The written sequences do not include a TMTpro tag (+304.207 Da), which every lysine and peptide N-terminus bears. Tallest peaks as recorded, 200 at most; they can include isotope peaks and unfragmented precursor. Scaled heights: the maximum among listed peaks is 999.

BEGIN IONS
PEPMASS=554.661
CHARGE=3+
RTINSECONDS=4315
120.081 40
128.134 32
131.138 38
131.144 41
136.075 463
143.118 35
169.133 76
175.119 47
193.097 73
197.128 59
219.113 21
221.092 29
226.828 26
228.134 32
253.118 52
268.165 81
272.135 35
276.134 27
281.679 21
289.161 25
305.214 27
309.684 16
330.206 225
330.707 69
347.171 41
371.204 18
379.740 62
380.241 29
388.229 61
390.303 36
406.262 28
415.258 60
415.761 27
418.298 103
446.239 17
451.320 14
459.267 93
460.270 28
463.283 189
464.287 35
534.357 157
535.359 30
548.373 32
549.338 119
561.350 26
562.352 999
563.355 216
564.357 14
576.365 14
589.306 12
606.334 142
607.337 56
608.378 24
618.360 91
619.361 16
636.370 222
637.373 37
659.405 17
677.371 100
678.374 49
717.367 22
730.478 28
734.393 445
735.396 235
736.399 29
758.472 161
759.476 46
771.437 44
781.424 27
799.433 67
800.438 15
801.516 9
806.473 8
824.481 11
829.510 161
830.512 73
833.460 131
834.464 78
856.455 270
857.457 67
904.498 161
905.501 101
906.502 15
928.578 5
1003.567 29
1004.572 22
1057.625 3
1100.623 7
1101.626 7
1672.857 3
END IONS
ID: TGVPVAVGAFAVNR
Match confidence: almost certain
Other possibilities: nothing close
Modified residues: only the fixed ones
Formula: C69[13C]7H125N19[15N]2O20
Explained intensity: 65%
Cleavages seen: 13 of 13
From protein: AtoB protein (atoB, Q6MQQ6)
Location: 74-87
Species: Bdellovibrio bacteriovorus
Interpreted peaks: 120.081 imm F, 128.134 tag reporter, 131.138 tag reporter, 131.144 tag reporter, 169.133 int. VP-CO, 175.119 y1, 197.128 int. VP, 219.113 int. AF, 228.134 int. AVG, 268.165 int. PVA, 272.135 y2-NH3, 276.134 int. GAF, 289.161 y2, 305.214 tag ion, 347.171 int. GAFA, 371.204 y3-NH3, 388.229 y3, 406.262 b1, 459.267 y4, 460.270 y4 isotope, 463.283 b2, 464.287 b2 isotope, 534.357 a3, 535.359 a3 isotope, 562.352 b3, 563.355 b3 isotope, 564.357 b3 2nd isotope, 589.306 y5-NH3, 606.334 y5, 607.337 y5 isotope, 659.405 b4, 677.371 y6, 678.374 y6 isotope, 717.367 y7-NH3, 730.478 a5, 734.393 y7, 735.396 y7 isotope, 736.399 y7 2nd isotope, 758.472 b5, 759.476 b5 isotope, 801.516 a6, 829.510 b6, 830.512 b6 isotope, 833.460 y8, 834.464 y8 isotope, 904.498 y9, 905.501 y9 isotope, 906.502 y9 2nd isotope, 928.578 b7, 1003.567 y10, 1004.572 y10 isotope, 1100.623 y11, 1101.626 y11 isotope

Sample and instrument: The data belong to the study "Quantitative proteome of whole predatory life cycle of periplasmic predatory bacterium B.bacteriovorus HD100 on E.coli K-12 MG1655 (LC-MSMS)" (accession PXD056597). Sample species: Bdellovibrio bacteriovorus HD100. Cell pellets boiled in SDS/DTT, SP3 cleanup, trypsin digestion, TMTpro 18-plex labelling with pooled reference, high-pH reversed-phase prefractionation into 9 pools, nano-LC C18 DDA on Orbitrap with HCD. The sample: strain: HD100 and K-12 MG1655; material: cell pellet; genotype: wild type; medium: Ca/HEPES buffer. The proteins were cleaved with trypsin. Spectra from Orbitrap Fusion Lumos.